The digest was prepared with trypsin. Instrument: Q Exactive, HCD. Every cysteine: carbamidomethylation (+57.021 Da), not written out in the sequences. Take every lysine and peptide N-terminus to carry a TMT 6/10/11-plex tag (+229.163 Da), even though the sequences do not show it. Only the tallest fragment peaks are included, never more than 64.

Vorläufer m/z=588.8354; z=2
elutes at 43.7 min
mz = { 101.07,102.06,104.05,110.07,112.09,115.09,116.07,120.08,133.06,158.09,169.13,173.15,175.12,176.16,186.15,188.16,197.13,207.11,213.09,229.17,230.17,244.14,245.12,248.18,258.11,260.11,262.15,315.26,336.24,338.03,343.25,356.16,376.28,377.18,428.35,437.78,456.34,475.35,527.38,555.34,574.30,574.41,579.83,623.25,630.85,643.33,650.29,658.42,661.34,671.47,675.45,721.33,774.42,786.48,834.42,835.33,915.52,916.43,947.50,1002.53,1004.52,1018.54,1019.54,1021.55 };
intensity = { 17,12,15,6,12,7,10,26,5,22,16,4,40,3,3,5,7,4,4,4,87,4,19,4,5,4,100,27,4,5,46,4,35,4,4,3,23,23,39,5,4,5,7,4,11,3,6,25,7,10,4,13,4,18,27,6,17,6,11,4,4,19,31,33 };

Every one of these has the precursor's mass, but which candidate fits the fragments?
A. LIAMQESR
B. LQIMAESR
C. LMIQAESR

A
b and y ion matches: 11 for A, 6 for B and 6 for C.

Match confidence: 0.99
Ions assigned: {"262.15": "y2+", "230.17": "whole tag", "343.25": "b1+", "175.12": "y1+", "527.38": "b3+", "315.26": "a1+", "834.42": "y7+", "658.42": "b4+", "456.34": "b2+", "158.09": "y1-NH3+", "245.12": "y2-NH3+", "786.48": "b5+", "915.52": "b6+", "101.07": "imm(Q)", "104.05": "imm(M)", "721.33": "y6+", "102.06": "imm(E)", "112.09": "imm(R-NH3)", "579.83": "parent-H2O++", "650.29": "y5+", "258.11": "internal-QE", "260.11": "internal-MQ", "428.35": "a2+", "244.14": "y2-H2O+"}